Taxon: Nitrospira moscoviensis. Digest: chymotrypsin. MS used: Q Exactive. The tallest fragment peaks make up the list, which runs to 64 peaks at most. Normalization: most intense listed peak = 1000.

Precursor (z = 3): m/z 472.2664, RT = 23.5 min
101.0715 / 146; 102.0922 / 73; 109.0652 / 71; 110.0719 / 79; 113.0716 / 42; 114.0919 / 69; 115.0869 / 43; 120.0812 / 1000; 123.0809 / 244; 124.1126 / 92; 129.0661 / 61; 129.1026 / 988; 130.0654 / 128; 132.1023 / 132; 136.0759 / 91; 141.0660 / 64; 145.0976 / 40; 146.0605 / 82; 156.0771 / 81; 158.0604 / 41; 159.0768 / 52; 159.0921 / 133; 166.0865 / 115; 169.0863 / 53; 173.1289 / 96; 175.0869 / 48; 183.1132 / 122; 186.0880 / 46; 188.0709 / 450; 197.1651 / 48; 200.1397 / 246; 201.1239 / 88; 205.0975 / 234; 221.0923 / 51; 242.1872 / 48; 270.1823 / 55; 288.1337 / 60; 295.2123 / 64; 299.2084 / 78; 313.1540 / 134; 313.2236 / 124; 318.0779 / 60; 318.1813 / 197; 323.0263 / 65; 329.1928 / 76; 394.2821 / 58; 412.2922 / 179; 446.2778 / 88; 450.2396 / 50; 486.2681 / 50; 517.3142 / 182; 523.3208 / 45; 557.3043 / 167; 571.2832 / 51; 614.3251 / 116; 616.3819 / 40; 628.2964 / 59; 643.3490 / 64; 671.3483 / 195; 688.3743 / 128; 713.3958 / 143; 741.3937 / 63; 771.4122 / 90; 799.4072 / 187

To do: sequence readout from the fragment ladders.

With m/z 472.2664 and charge 3+, the precursor has a neutral mass of 1413.777 Da.

y series from the C-terminal end, starting value H2O + H+ (19.018):
y1 205.0975: +186.0797 = W
y2 318.1813: +113.0838 = L/I
y3 446.2778: +128.0965 = K
y4 517.3142: +71.0364 = A
y5 616.3819: +99.0677 = V
From the final y ion to the full peptide (MH+): 798.40 = a gap (residues unknown)

The b ladder begins at 1.007 (a proton) and is read from the N-terminus:
b ion 329.1928: +328.1855 = a gap (residues unknown)
b ion 557.3043: +228.1115 = a mass that would fit D + L/I, or E + V, or M + P
b ion 614.3251: +57.0208 = G
b ion 671.3483: +57.0232 = G
b ion 799.4072: +128.0589 = Q

The steps fix [gap 328.1855][gap 228.1115]GGQVAKLW, where a mass stands for residues that they leave open. Mass does not tell L from I, so L stands for either.

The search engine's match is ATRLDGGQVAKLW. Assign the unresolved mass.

ATR weighs 328.186, for the gap of 328.1855.
LD weighs 228.111, for the gap of 228.1115.
The peptide's calculated mass is 1413.773 Da.

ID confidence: confident, 99%
Peak identities:
mz,ion
101.0715,Imm-Q
145.0976,a2
159.0921,Imm-W
205.0975,y1
299.2084,internal VAK
313.2236,internal AKL
318.1813,y2
329.1928,b3
412.2922,internal VAKL
446.2778,y3
486.2681,internal TRLD
517.3142,y4
557.3043,b5
614.3251,b6
616.3819,y5
643.3490,a7
671.3483,b7
771.4122,a8
799.4072,b8